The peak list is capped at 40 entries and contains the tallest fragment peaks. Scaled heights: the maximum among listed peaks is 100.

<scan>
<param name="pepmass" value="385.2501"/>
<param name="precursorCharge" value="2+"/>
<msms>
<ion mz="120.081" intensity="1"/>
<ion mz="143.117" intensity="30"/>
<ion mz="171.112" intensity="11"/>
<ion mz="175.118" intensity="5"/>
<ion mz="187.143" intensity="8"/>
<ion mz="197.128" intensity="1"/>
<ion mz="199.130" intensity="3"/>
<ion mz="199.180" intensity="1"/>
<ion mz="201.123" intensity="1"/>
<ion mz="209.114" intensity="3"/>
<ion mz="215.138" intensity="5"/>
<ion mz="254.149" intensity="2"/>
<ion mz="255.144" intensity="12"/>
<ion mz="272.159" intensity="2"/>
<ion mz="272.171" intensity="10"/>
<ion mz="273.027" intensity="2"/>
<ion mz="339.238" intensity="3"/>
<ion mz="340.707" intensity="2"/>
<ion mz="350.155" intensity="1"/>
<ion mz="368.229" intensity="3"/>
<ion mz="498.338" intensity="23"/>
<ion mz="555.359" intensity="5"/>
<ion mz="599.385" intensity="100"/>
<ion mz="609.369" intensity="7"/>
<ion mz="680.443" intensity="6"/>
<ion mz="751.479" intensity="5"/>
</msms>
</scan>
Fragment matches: 175.118 -> y1+, 272.171 -> y2+, 599.385 -> y5+, 171.112 -> b2+, 272.159 -> b3+, 255.144 -> y2-NH3+, 368.229 -> y3-NH3+, 680.443 -> y6-H2O+, 254.149 -> b3-H2O+, 143.117 -> a2+, 187.143 -> internal TL-CO, 197.128 -> internal TL-H2O, 201.123 -> internal VT, 215.138 -> internal TL
Best candidate: AVTLLPR, 0.95
Elemental formula: C35H64N10O9 | Monoisotopic mass: 768.4858 Da | Mass error: -0.2 ppm | Matched intensity: 78%

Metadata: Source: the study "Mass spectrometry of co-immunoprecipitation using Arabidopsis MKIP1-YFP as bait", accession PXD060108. The material is from Arabidopsis thaliana. The sample: strain: Col-0; extract: anti-YFP co-immunoprecipitate. Enzyme: trypsin. The instrument in this experiment was Q Exactive. Processing: isotope clusters collapsed and converted to charge 1; other peaks left as measured.